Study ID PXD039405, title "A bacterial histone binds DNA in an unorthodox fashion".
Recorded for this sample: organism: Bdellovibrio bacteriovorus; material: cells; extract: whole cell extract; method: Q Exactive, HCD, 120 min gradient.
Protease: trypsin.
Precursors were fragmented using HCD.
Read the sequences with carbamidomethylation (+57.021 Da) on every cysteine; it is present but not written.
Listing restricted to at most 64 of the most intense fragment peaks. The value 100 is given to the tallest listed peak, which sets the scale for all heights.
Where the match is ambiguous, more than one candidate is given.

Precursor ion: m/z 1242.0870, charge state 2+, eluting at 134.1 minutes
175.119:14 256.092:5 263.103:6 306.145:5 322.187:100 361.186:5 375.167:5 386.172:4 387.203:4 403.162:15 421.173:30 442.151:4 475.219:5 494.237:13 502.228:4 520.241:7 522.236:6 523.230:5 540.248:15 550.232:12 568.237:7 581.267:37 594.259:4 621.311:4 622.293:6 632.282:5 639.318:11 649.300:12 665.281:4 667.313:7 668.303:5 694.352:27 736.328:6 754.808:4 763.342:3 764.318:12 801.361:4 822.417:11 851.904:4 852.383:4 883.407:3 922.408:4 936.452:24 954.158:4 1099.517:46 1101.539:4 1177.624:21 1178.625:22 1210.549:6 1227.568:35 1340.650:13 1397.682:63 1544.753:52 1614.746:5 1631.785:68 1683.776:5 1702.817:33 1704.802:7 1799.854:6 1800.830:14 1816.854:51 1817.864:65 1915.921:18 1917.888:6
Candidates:
#1 FGTDFVNASFGLQYNQLSGDFR (confident, 99%)
Mods: none
Chemical formula: C113H159N29O35
Share of listed intensity explained: 83%
Bond coverage: 18 of 21
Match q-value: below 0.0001
Source protein: DUF481 domain-containing protein (B9G79_00650, A0A1Z3N3X6)
Peak identities: 175.12 = y1, 263.10 = internal-DF, 306.15 = b3, 322.19 = y2, 361.19 = internal-FVN, 403.16 = b4-H2O, 421.17 = b4, 494.24 = y4, 540.25 = a5, 550.23 = b5-H2O, 568.24 = b5, 581.27 = y5, 639.32 = a6, 649.30 = b6-H2O, 667.31 = b6, 694.35 = y6, 763.34 = b7-H2O, 764.32 = b7-NH3, 822.42 = y7, 851.90 = y15++, 852.38 = b8, 922.41 = b9-NH3, 936.45 = y8, 1099.52 = y9, 1210.55 = y10-NH3, 1227.57 = y10, 1340.65 = y11, 1397.68 = y12, 1544.75 = y13, 1614.75 = y14-NH3, 1631.79 = y14, 1702.82 = y15, 1799.85 = y16-NH3, 1816.85 = y16, 1817.86 = y16 iso1, 1915.92 = y17